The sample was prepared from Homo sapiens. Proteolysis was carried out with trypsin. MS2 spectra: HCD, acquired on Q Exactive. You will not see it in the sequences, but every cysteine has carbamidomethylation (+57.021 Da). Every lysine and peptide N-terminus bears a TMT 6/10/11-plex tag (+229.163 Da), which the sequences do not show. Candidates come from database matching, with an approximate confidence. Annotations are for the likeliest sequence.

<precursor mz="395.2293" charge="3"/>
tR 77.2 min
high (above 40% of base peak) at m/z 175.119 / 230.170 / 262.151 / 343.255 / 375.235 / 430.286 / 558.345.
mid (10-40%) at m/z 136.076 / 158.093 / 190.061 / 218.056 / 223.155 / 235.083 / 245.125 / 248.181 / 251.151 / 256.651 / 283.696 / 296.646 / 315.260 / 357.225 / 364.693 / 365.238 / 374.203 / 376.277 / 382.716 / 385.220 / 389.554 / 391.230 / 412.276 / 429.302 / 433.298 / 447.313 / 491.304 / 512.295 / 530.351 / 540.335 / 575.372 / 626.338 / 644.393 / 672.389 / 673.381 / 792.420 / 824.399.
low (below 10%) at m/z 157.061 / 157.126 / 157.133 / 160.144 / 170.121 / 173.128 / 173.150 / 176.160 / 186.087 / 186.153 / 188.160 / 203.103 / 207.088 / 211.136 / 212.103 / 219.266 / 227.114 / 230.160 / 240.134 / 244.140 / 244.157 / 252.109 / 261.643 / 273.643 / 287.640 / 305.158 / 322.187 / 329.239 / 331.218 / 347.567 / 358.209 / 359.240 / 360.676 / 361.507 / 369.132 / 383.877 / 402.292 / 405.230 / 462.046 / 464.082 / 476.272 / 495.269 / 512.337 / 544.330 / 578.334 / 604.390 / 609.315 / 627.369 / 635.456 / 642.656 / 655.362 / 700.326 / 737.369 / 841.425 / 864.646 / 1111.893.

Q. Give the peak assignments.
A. 375.235 [y3+], 262.151 [y2+], 230.170 [intact tag], 175.119 [y1+], 430.286 [b2+], 343.255 [b1+], 558.345 [b3+], 672.389 [b4+], 389.554 [prec-NH3+++], 512.295 [y4+], 315.260 [a1+], 256.651 [y4++], 245.125 [y2-NH3+], 158.093 [y1-NH3+], 644.393 [a4+], 626.338 [y5+], 223.155 [internal HI-CO], 412.276 [b2-H2O+], 357.225 [y3-H2O+], 251.151 [internal HI], 792.420 [b5-NH3+], 824.399 [y7-NH3+], 540.335 [b3-H2O+], 530.351 [a3+], 841.425 [y7+], 609.315 [y5-NH3+], 495.269 [y4-NH3+], 252.109 [internal NH], 655.362 [b4-NH3+], 402.292 [a2+], 737.369 [y6-NH3+], 244.140 [y2-H2O+], 305.158 [y5-NH3++], 405.230 [b5++], 358.209 [y3-NH3+]

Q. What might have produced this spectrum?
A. LSQNHISR
Match probability: 99%

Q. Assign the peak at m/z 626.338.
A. Assignment for m/z 626.338: y5+, i.e. the last 5 residues (NHISR), charge 1+.

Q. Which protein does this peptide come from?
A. Prolargin (PRELP, P51888), residues 178 to 185.